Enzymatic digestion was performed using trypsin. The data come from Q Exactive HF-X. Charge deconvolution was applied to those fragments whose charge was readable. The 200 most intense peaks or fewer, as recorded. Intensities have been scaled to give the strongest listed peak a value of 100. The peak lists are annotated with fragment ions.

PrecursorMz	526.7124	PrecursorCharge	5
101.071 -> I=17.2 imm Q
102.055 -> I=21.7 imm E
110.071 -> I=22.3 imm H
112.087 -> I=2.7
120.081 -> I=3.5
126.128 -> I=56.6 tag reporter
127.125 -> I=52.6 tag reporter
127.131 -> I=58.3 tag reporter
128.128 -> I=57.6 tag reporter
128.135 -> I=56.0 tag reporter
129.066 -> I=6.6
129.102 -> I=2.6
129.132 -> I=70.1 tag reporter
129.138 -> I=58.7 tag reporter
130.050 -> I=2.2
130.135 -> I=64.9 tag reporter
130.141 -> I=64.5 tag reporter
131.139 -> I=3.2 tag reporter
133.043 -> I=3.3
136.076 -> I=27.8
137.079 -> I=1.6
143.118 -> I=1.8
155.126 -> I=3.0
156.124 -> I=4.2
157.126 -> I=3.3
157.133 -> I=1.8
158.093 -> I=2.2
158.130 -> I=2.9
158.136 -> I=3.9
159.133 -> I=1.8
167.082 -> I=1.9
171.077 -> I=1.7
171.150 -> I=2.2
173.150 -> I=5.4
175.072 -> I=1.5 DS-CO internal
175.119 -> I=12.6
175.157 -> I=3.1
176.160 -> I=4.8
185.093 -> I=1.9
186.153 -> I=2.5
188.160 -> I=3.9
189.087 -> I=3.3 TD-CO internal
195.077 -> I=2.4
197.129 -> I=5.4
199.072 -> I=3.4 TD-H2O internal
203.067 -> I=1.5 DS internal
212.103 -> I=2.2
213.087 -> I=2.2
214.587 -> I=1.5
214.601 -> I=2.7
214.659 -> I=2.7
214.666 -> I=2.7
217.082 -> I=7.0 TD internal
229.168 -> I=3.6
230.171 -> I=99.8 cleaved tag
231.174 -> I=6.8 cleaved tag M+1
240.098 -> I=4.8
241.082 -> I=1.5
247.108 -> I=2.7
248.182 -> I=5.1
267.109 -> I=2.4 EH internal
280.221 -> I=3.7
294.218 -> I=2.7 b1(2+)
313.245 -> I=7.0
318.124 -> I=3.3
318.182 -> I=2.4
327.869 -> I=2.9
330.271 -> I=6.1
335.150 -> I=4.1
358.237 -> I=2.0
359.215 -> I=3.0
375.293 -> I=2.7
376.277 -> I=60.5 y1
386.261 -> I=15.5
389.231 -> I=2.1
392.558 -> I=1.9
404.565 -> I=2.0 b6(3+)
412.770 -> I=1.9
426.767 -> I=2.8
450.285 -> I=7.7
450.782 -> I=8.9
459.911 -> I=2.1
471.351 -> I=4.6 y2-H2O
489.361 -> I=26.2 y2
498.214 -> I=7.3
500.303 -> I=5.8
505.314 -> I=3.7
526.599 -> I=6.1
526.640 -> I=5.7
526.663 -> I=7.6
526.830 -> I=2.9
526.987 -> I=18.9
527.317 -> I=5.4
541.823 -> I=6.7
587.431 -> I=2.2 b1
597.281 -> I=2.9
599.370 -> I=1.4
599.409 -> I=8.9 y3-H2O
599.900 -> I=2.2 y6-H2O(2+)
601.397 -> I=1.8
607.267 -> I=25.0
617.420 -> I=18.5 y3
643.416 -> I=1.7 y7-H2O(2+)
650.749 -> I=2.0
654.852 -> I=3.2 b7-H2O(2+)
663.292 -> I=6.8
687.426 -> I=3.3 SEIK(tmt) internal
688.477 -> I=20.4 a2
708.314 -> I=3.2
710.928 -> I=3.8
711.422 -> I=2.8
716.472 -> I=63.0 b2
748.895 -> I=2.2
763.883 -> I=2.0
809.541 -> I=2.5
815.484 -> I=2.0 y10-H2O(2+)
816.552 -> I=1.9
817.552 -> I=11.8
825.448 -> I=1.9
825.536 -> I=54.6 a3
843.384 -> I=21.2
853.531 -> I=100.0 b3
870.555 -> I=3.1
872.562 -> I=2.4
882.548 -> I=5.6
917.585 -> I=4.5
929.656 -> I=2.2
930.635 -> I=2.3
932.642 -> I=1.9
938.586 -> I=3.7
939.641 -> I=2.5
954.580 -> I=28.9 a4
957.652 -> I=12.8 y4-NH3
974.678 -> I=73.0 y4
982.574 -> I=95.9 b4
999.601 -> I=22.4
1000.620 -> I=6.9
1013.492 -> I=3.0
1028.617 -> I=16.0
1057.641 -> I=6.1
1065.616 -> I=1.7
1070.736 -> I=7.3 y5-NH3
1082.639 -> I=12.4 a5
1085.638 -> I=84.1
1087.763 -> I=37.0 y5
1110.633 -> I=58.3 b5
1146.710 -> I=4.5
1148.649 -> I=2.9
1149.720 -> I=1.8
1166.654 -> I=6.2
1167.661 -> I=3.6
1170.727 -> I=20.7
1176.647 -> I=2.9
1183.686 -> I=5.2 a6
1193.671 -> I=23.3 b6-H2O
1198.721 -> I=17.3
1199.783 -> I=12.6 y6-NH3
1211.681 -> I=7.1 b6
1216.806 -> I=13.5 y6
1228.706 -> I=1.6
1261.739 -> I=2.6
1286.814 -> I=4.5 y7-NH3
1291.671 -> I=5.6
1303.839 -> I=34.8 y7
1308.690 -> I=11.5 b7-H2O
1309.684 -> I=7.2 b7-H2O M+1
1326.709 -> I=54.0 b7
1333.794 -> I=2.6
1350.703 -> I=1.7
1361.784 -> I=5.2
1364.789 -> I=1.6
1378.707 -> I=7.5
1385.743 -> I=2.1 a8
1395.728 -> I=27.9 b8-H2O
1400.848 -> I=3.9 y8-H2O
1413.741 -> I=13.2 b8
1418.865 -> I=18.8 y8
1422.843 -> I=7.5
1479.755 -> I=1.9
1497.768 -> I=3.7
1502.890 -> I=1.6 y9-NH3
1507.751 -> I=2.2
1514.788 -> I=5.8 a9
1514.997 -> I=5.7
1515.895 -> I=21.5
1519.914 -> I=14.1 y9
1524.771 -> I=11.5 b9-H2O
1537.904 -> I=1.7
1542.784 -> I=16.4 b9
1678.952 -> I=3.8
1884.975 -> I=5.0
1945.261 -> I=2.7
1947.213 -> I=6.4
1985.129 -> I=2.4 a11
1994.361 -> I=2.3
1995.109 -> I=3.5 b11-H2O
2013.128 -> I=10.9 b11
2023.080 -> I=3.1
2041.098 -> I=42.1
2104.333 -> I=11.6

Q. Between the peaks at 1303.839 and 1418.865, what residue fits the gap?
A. It works out to 115.026, which fits aspartate (D) (residue mass 115.027).

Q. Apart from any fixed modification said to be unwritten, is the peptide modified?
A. Yes, the peptide is modified: a TMT 6/10/11-plex tag on the N-terminus, a TMT 6/10/11-plex tag on K1, a TMT 6/10/11-plex tag on K11 and a TMT 6/10/11-plex tag on K14.

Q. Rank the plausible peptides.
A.
  (tmt)-K(tmt)EHEQTDSEIK(tmt)QLK(tmt) (confidence 0.99)

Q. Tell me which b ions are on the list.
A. b1, b2, b3, b4, b5, b6, b7, b8, b9 and b11.